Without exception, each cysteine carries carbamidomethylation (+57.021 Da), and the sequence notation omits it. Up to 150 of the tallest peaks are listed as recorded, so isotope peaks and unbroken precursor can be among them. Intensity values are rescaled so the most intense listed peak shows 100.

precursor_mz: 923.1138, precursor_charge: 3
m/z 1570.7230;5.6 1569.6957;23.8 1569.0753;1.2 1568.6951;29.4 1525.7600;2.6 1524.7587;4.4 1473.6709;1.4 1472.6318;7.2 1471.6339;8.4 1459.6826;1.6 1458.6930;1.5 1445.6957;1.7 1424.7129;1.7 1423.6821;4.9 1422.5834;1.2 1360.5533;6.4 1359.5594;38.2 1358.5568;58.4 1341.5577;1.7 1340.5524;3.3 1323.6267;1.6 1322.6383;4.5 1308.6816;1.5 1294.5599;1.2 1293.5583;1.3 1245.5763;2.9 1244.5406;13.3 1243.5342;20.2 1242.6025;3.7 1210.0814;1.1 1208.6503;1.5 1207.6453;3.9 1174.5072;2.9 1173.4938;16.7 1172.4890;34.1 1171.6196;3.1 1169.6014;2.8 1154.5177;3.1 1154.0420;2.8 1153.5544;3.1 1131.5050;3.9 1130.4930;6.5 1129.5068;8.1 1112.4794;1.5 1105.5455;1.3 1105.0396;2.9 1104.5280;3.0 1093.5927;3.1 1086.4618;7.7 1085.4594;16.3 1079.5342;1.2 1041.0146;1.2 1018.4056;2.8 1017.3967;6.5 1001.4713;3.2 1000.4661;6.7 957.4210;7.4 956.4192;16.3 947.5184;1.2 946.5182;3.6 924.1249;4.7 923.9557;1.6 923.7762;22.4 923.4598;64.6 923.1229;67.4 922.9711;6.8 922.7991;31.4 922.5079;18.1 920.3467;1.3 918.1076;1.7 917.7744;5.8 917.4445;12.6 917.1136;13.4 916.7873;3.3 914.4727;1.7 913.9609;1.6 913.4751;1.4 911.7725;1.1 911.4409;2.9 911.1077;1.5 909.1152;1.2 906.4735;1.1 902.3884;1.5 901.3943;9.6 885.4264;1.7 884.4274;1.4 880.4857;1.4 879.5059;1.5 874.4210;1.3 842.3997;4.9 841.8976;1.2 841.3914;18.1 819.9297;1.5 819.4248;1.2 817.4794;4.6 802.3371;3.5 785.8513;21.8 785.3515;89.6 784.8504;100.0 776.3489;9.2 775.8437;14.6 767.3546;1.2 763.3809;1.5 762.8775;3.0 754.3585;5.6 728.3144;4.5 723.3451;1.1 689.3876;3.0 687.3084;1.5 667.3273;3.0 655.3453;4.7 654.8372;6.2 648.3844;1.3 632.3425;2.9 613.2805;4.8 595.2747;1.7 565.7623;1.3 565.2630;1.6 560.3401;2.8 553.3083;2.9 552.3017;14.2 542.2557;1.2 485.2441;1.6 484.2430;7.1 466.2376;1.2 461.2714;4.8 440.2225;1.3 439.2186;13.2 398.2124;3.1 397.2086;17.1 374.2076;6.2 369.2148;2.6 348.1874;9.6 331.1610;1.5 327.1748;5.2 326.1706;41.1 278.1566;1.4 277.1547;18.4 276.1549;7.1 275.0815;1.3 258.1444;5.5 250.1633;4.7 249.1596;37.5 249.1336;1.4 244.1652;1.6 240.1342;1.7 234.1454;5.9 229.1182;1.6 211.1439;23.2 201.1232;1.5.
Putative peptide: GGSGGNKEDVVELTDTNFEKEVLNSK with an M+1 precursor
P(correct): 0.75
Neutral mass: 2766.320 Da (M+1 peak)
Interpreted peaks: 234.15 y2, 348.19 y3, 461.27 y4, 560.34 y5, 689.39 y6, 817.48 y7, 946.52 y8, 1093.59 y9, 1207.65 y10, 1308.68 y11, 654.84 y11^2, 1423.68 y12, 1524.76 y13, 762.88 y13^2, 819.42 y14^2, 687.31 b8, 802.34 b9, 901.39 b10, 1000.47 b11, 1129.51 b12, 565.26 b12^2, 1242.60 b13, 1458.69 b15, 1153.55 b22^2, 1210.08 b23^2, 331.16 y3-NH3, 754.36 y13-NH3^2, 1112.48 b12-NH3, 613.28 b13-NH3^2, 916.79 prec-H2O^3, 917.11 prec-NH3^3, 565.76 b12^2 iso1, 763.38 y13^2 iso1, 819.93 y14^2 iso1, 917.44 prec-NH3^3 iso1, 917.77 prec-NH3^3 iso2, 918.11 prec-NH3^3 iso3, 947.52 y8 iso1, 1001.47 b11 iso1, 1208.65 y10 iso1, 1525.76 y13 iso1

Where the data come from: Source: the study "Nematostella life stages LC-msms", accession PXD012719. The sample was sourced from Nematostella vectensis. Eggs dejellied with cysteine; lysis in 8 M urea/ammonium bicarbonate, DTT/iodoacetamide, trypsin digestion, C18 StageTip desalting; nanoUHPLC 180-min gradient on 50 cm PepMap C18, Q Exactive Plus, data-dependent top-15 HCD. Digest: trypsin. Fragment ions were generated by HCD.